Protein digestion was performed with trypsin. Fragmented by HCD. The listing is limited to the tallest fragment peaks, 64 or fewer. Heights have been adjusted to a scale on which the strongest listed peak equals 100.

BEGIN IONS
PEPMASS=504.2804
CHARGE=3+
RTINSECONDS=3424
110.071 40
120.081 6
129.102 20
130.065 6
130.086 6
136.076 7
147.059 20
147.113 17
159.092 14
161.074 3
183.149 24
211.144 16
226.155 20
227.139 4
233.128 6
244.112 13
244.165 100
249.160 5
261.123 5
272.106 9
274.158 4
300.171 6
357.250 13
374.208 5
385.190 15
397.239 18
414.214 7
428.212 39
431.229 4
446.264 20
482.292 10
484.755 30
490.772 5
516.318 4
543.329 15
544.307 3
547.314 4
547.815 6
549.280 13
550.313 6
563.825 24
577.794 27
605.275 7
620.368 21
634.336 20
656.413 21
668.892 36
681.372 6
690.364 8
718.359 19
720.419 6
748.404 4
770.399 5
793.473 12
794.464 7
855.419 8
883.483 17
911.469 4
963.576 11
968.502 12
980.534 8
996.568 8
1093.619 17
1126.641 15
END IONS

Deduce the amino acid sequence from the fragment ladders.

Neutral mass 1509.819 Da (precursor m/z 504.2804, 3+).

The y series is read from the C-terminus and starts from water plus a proton (19.018):
y1 147.113: +128.095 = K
y2 244.165: +97.052 = P
y3 357.250: +113.085 = L/I
y4 543.329: +186.079 = W
y5 656.413: +113.084 = L/I
y6 793.473: +137.060 = H
y8 963.576: +170.103 = maybe A + V, or G + L/I; order not shown
y9 1126.641: +163.065 = Y
Between the last y ion and the whole peptide (MH+): 384.19 = an unassigned stretch

b ladder, starting at 1.007 for a proton, read from the N-terminus:
b(n) 272.106: +271.099 = an unassigned stretch
b(n) 385.190: +113.084 = L/I
b(n) 605.275: +220.085 = maybe G + Y; order not shown
b(n) 718.359: +113.084 = L/I
b(n) 855.419: +137.060 = H
b(n) 968.502: +113.083 = L/I

Joining the ladders at b 605.275 and y 963.576: 57.02 = G

These steps get as far as <gap 271.099>LYGLHLWLPK, leaving the gaps open. Mass does not tell L from I, so L stands for either.

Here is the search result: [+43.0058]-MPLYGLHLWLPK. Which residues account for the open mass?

271.099 Da is [+43.0058]-MP, whose residues add up to 271.099.
Calculated mass 1509.817 Da; observed 1509.819 Da.

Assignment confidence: near certain
Assigned peaks: 147.113 y1, 244.165 y2, 357.250 y3, 543.329 y4, 656.413 y5, 793.473 y6, 397.239 y6++, 963.576 y8, 482.292 y8++, 1126.641 y9, 563.825 y9++, 620.368 y10++, 668.892 y11++, 446.264 y11+++, 272.106 b2, 385.190 b3, 605.275 b5, 718.359 b6, 855.419 b7, 428.212 b7++, 968.502 b8, 484.755 b8++, 577.794 b9++, 634.336 b10++, 129.102 y1-H2O, 130.086 y1-NH3, 226.155 y2-H2O, 227.139 y2-NH3, 147.059 a1, 244.112 a2, 690.364 a6, 183.149 int PL-CO, 211.144 int PL, 300.171 int LW, 374.208 int PLY, 431.229 int PLYG, 550.313 int LHLW, 681.372 int PLYGLH, 110.071 imm(H), 136.076 imm(Y), 159.092 imm(W)